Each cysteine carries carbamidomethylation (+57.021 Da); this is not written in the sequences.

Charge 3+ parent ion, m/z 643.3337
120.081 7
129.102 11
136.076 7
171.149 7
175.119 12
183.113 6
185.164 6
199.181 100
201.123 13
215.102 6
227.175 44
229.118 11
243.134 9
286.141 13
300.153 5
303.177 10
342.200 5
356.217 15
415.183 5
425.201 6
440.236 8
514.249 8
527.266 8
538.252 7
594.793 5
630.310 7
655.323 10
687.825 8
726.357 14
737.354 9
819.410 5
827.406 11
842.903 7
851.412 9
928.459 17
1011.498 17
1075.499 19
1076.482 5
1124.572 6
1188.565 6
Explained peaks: y1 at 175.12 | y2 at 303.18 | y3 at 440.24 | y4 at 527.27 | y5 at 655.32 | y6 at 726.36 | y7 at 827.41 | y8 at 928.46 | y9 at 1075.50 | y9++ at 538.25 | y10 at 1188.57 | y10++ at 594.79 | y11++ at 630.31 | y12++ at 687.83 | y13++ at 737.35 | y15++ at 851.41 | b2 at 227.18 | b3 at 356.22 | y9-CH4SO at 1011.50 | y10-CH4SO at 1124.57 | y15-CH4SO++ at 819.41 | y15-NH3++ at 842.90 | a2 at 199.18 | int(EV-CO) at 201.12 | int(VD) at 215.10 | int(EV) at 229.12 | int(IE) at 243.13 | int(VDA) at 286.14 | int(DAI) at 300.15 | int(IEV) at 342.20
Putative peptide: IIEVVDAIM(+15.99)TTAQSHQR, high
Calculated mass: 1926.9833 Da
Explained intensity: 86%
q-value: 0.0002
Protein match: ATP-dependent 6-phosphofructokinase, platelet type (Pfkp, Q9WUA3)
Precursor neutral mass: 1926.979 Da
Stretches of unproven order: none

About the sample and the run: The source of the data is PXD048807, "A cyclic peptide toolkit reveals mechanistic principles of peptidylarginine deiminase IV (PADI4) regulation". organism=Mus musculus. Experimental condition: strain: E14 mouse embryonic stem cells; material: cell lysate; genotype: stable expression of human PADI4; extract: cyclic peptide pull-down. The proteins underwent trypsin digestion. Instrument: Q Exactive (fragmentation by HCD).